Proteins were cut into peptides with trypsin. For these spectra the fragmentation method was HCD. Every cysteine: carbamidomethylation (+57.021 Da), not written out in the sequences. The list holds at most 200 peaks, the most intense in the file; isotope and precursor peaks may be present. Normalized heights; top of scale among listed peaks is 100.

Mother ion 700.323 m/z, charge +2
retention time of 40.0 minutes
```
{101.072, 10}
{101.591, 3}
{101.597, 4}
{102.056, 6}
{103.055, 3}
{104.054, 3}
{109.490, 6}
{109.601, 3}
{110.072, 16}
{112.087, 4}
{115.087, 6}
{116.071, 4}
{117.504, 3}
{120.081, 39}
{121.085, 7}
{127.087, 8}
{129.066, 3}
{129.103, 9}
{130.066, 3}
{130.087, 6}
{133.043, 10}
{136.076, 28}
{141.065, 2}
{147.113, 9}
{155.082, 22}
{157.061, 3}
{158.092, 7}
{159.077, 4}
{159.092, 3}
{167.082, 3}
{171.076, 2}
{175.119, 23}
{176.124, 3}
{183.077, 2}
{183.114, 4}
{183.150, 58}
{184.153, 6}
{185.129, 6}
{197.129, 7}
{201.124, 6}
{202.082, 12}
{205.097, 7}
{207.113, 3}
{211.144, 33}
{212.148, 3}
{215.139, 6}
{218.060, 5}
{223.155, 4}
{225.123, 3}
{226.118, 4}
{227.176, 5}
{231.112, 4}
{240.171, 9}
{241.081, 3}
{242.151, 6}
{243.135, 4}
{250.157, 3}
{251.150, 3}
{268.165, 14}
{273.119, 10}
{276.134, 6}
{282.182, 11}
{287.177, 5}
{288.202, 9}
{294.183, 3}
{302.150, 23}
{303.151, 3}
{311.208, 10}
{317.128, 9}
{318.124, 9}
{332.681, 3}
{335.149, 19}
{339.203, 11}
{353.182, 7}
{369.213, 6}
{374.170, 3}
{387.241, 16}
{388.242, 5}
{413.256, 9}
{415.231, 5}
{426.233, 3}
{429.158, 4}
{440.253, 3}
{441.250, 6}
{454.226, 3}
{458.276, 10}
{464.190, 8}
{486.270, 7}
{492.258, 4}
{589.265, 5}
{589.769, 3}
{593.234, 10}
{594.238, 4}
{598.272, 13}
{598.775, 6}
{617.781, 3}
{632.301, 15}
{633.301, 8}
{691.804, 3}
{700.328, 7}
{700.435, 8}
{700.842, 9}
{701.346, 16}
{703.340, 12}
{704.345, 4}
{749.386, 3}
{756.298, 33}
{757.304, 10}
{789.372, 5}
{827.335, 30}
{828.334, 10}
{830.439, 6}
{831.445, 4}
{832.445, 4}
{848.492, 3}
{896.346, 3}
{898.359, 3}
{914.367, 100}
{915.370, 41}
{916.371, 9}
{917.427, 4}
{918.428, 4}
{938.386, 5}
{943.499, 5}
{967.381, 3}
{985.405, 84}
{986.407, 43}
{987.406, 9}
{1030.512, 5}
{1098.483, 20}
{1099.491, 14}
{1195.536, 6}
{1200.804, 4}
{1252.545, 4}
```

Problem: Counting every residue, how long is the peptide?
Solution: Peptide length = 12 residues.

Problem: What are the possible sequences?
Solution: FGPLASAYEECR (99%)

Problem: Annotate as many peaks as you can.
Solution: 914.367 (y7), 985.405 (y8), 183.150 (PL-28 internal), 986.407 (y8 isotope), 915.370 (y7 isotope), 120.081 (immonium F), 211.144 (PL internal), 756.298 (y5), 827.335 (y6), 136.076 (immonium Y), 175.119 (y1), 302.150 (b3), 155.082 (GP internal), 1098.483 (y9), 335.149 (y2), 387.241 (a4), 1099.491 (y9 isotope), 268.165 (GPL internal), 598.272 (y10^2), 282.182 (PLA internal), 339.203 (GPLA internal), 828.334 (y6 isotope), 133.043 (immonium C(cam)), 757.304 (y5 isotope), 593.234 (y4), 458.276 (a5), 987.406 (y8 2nd isotope), 318.124 (y2-17), 916.371 (y7 2nd isotope), 464.190 (y3), 127.087 (GP-28 internal), 121.085 (immonium F isotope), 205.097 (b2), 158.092 (y1-17), 486.270 (b5), 369.213 (PLAS internal), 1195.536 (y10), 598.775 (y10^2 isotope), 184.153 (PL-28 internal isotope), 102.056 (immonium E), 185.129 (LA internal), 415.231 (b4), 589.265 (y10-18^2), 388.242 (a4 isotope), 594.238 (y4 isotope), 1252.545 (y11), 159.077 (AS internal), 112.087 (immonium R-17), 691.804 (precursor-17^2), 896.346 (y7-18), 303.151 (b3 isotope), 967.381 (y8-18), 212.148 (PL internal isotope), 440.253 (PLASA internal), 617.781 (y11-18^2), 589.769 (y10-18^2 isotope), 176.124 (y1 isotope), 141.065 (AS-18 internal)